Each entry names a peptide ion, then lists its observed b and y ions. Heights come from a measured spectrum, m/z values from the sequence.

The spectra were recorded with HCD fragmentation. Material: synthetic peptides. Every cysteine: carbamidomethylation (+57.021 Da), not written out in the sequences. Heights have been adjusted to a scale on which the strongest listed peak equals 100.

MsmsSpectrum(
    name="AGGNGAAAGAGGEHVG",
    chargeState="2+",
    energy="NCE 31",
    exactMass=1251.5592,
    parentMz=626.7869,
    mz=[129.066, 186.087, 300.130, 312.167, 357.152, 428.189, 498.231, 499.226, 555.252, 570.263, 683.311, 754.348, 755.343, 825.385, 896.422, 953.444],
    rel_int=[9, 6, 21, 18, 13, 13, 8, 11, 32, 7, 92, 95, 21, 100, 29, 22],
    label=["b2", "b3", "b4", "y3", "b5", "b6", "y5", "b7", "y6", "b8", "y8", "y9", "b11", "y10", "y11", "y12"]
)

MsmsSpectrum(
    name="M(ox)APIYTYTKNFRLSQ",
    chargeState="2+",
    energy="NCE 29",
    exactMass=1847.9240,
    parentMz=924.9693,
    mz=[147.076, 219.080, 316.133, 429.217, 503.294, 592.280, 629.333, 650.362, 693.328, 710.865, 751.877, 764.405, 767.407, 815.933, 851.452, 851.935, 892.500, 993.548, 1156.611, 1257.659, 1420.722, 1533.806, 1630.859],
    rel_int=[1, 11, 5, 9, 3, 5, 4, 4, 3, 12, 2, 12, 2, 100, 6, 5, 9, 16, 17, 25, 23, 4, 14],
    label=["y1", "b2", "b3", "b4", "y4", "b5", "y10^2+", "y5", "b6", "y11^2+", "b12^2+", "y6", "y12^2+", "y13^2+", "y14^2+", "b14^2+", "y7", "y8", "y9", "y10", "y11", "y12", "y13"]
)

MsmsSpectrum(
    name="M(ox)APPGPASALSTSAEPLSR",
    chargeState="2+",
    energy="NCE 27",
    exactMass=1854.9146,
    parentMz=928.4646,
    mz=[219.080, 316.133, 472.288, 770.902, 819.428, 947.479, 1218.632, 1386.722, 1540.797, 1637.849],
    rel_int=[1, 2, 4, 3, 100, 2, 1, 2, 4, 1],
    label=["b2", "b3", "y4", "y16^2+", "y17^2+", "y9", "y12", "y14", "y16", "y17"]
)

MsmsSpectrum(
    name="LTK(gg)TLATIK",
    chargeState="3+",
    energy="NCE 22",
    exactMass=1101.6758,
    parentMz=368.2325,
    mz=[147.113, 215.139, 216.644, 260.197, 273.186, 279.666, 361.245, 432.282, 444.779, 457.277, 495.303, 545.366, 558.325, 646.413, 671.409, 742.446],
    rel_int=[26, 24, 5, 14, 4, 5, 33, 100, 29, 11, 73, 27, 16, 29, 5, 4],
    label=["y1", "b2", "y4^2+", "y2", "y5^2+", "b4^2+", "y3", "y4", "y7^2+", "b3", "y8^2+", "y5", "b4", "y6", "b5", "b6"]
)

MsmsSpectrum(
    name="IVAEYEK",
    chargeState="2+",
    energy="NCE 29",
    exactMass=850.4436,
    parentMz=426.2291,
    mz=[147.113, 213.160, 276.155, 284.197, 439.219, 568.261, 639.298, 738.367],
    rel_int=[9, 20, 13, 1, 26, 8, 100, 41],
    label=["y1", "b2", "y2", "b3", "y3", "y4", "y5", "y6"]
)

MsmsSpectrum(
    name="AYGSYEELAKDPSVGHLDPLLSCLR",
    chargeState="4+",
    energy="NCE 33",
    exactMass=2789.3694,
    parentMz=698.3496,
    mz=[175.119, 235.108, 288.203, 292.129, 379.161, 429.747, 448.234, 535.266, 612.332, 640.843, 648.350, 690.377, 733.893, 761.434, 782.419, 804.746, 833.756, 839.933, 852.764, 858.487, 903.980, 907.118, 939.499, 973.514, 996.041, 1060.562, 1086.598, 1125.083, 1223.656, 1280.678, 1563.831],
    rel_int=[12, 18, 3, 5, 2, 5, 3, 15, 9, 8, 12, 5, 3, 5, 45, 3, 5, 11, 21, 100, 14, 3, 17, 32, 8, 6, 21, 3, 3, 9, 3],
    label=["y1", "b2", "y2", "b3", "b4", "y7^2+", "y3", "y4", "y10^2+", "y11^2+", "y5", "y12^2+", "y13^2+", "y6", "y14^2+", "y21^3+", "y22^3+", "y15^2+", "y23^3+", "y7", "y16^2+", "y24^3+", "y17^2+", "y8", "y18^2+", "y19^2+", "y9", "y20^2+", "y10", "y11", "y14"]
)